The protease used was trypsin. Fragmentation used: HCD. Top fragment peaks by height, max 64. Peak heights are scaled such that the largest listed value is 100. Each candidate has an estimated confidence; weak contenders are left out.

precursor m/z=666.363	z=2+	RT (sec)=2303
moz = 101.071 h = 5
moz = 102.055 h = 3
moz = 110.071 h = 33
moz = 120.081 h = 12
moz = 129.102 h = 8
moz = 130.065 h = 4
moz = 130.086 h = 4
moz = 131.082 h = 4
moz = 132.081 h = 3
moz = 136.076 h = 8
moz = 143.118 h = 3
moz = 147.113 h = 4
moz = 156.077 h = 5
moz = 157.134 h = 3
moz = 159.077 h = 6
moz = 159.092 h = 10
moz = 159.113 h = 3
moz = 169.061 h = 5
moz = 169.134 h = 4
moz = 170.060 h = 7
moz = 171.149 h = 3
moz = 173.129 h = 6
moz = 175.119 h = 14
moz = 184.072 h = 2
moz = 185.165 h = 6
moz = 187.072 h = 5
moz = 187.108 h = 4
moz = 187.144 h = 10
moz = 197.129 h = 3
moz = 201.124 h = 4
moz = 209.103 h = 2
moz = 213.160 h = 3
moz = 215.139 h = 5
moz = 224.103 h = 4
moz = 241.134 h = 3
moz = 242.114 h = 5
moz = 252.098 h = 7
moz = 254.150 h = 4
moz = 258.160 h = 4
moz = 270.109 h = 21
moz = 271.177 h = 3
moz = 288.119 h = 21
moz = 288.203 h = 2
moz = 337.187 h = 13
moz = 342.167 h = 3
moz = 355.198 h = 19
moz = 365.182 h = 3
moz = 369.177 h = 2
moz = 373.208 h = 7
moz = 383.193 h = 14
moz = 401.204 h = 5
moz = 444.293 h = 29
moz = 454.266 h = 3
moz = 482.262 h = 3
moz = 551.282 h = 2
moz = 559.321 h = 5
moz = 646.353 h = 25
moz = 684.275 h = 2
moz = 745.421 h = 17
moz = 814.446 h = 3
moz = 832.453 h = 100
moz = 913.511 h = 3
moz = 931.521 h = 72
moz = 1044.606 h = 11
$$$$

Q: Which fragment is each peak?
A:
- 832.453: y8
- 931.521: y9
- 444.293: y4
- 646.353: y6
- 270.109: b3-H2O
- 288.119: b3
- 745.421: y7
- 175.119: y1
- 383.193: b4-H2O
- 1044.606: y10
- 187.144: internal TI-CO
- 373.208: a4
- 159.077: a2
- 185.165: internal IV-CO
- 169.061: b2-H2O
- 401.204: b4
- 215.139: internal TI
- 187.072: b2
- 559.321: y5
- 187.108: internal VS
- 102.055: a1
- 913.511: y9-H2O
- 197.129: internal TI-H2O
- 213.160: internal IV
- 159.113: internal VS-CO
- 814.446: y8-H2O
- 271.177: y2-NH3
- 482.262: b5-H2O
- 288.203: y2

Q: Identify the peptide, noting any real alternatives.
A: EGTIVSVSDGVIR, probability 99%

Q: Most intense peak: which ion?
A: Peak at m/z 832.453, assigned y8: the last 8 residues (SVSDGVIR), charge 1+.

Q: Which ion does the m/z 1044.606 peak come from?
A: The peak at m/z 1044.606 comes from y10, that is, the last 10 residues (IVSVSDGVIR), charge 1+.

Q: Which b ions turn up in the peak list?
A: b2, b3 and b4.

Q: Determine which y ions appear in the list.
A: y1, y2, y4, y5, y6, y7, y8, y9 and y10.